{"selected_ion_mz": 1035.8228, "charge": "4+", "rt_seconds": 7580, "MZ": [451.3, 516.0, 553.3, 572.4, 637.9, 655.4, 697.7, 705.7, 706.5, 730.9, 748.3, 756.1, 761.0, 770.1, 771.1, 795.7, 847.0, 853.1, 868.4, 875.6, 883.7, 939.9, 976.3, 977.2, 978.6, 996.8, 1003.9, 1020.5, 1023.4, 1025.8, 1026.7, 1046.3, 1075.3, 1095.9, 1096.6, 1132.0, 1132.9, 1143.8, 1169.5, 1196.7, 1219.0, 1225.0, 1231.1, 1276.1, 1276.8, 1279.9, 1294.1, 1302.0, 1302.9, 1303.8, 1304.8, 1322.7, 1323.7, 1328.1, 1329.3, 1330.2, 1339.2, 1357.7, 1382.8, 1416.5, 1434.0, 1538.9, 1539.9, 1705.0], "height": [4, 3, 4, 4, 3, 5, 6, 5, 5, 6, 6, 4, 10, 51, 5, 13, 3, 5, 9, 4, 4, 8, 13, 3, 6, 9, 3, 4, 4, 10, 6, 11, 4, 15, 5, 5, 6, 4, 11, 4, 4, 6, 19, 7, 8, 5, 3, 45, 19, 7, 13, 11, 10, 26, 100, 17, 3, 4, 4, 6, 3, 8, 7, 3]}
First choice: (+304.21)-SQVEK(+304.21)ETQPGGQNVVFVDEGEMIFK(+304.21)K(+304.21)
P(correct): 0.99
Also possible: none in contention
Elemental formula: C160[13C]28H303N37[15N]8O55S | Monoisotopic mass: 4139.2719 Da | Share of listed intensity explained: 48% | Bond coverage: 17 of 25 | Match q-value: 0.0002 | Source protein: Synaptotagmin-like protein 4 (SYTL4, Q96C24) | Position in protein: 235-260 | Protein's organism: Homo sapiens | Measured neutral mass: 4139.262 Da
Assignments:
- y1+, 451.3
- y3++, 516.0
- y4++, 572.4
- y5++, 637.9
- b6++, 655.4
- y7++, 730.9
- b4+, 748.3
- b8-H2O++, 761.0
- b8++, 770.1
- y8++, 795.7
- b10++, 847.0
- y9++, 853.1
- y18+++, 868.4
- b11++, 875.6
- y2+, 883.7
- y11++, 976.3
- b13++, 996.8
- y12++, 1025.8
- b14++, 1046.3
- y13++, 1075.3
- b15++, 1095.9
- y4+, 1143.8
- b16++, 1169.5
- b25+++, 1231.1
- y18++, 1302.0
- y20++, 1416.5
- b21++, 1434.0
- b8+, 1538.9
- b8+ M+1, 1539.9
- y9+, 1705.0

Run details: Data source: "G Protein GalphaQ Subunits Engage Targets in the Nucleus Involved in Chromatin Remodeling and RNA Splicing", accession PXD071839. The sample was obtained from Homo sapiens. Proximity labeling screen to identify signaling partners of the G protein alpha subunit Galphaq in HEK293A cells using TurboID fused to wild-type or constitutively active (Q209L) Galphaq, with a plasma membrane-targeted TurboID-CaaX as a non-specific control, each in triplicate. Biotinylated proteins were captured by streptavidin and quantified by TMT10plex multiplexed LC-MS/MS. Sample conditions: strain: HEK293A; material: cells; extract: streptavidin pulldown of biotinylated proteins; multiplexed conditions: Galphaq(Q209L)-TurboID, Galphaq(wild type)-TurboID, TurboID-CaaX control. Enzymatic digestion was performed using trypsin. Recorded with CID fragmentation (instrument: Orbitrap Fusion). Fragment masses are of low resolution, good to about 0.5 m/z.